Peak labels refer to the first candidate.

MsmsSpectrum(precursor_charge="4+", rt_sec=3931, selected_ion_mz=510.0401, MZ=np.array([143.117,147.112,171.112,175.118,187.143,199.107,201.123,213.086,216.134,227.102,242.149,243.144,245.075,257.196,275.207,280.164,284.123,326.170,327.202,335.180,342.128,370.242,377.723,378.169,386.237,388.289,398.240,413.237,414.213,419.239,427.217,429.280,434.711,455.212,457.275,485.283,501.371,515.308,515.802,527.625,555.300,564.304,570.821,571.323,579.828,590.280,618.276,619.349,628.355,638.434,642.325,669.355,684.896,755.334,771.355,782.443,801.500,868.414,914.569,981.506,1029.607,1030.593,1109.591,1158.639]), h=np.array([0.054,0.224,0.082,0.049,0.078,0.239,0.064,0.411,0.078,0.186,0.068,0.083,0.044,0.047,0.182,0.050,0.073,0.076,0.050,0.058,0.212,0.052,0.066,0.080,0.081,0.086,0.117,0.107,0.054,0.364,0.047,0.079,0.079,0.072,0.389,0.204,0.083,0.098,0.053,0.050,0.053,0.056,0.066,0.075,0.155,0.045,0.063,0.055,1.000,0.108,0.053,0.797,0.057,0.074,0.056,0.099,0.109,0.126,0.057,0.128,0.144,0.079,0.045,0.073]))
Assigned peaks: 147.112 is y1 +K; 275.207 is y2 +K; 388.289 is y3 +I; 501.371 is y4 +L; 638.434 is y5 +H; 801.500 is y6 +Y; 1029.607 is y8 +DL; 515.308 is y8²⁺; 1158.639 is y9 +E; 579.828 is y9²⁺; 628.355 is y10²⁺ +P; 419.239 is y10³⁺; 684.896 is y11²⁺ +L; 527.625 is y13³⁺ +PD; 216.134 is b2 +SK; 386.237 is b4 +GL; 457.275 is b5 +A; 669.355 is b7 +PD; 335.180 is b7²⁺; 782.443 is b8 +L; 257.196 is y2-H2O; 570.821 is y9-H2O²⁺; 619.349 is y10-H2O²⁺; 199.107 is b2-NH3; 429.280 is a5; 143.117 is internal GL-CO; 171.112 is internal GL; 213.086 is internal PD; 227.102 is internal PE; 242.149 is internal GLA; 245.075 is internal ED; 284.123 is internal APD; 326.170 is internal PDL; 342.128 is internal PED; 370.242 is internal KGLA; 414.213 is internal LYH; 455.212 is internal DLPE; 618.276 is internal PEDLY; 755.334 is internal PEDLYH; 571.323 is y9-H2O²⁺ 13C
Assignment: SKGLAPDLPEDLYHLIKK (0.99)
Elemental formula: C94H153N23O27
Monoisotopic mass: 2036.1306 Da
Matched intensity: 78%
Protein's organism: Homo sapiens
Measured neutral mass: 2036.131 Da

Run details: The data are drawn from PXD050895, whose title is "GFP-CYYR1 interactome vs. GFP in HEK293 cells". Sampled organism(s): Homo sapiens. Sample conditions: strain: HEK293; material: cell lysate; extract: GFP-Trap affinity pull-down. Protease used: trypsin. Acquisition details: instrument Q Exactive HF-X, fragmentation HCD.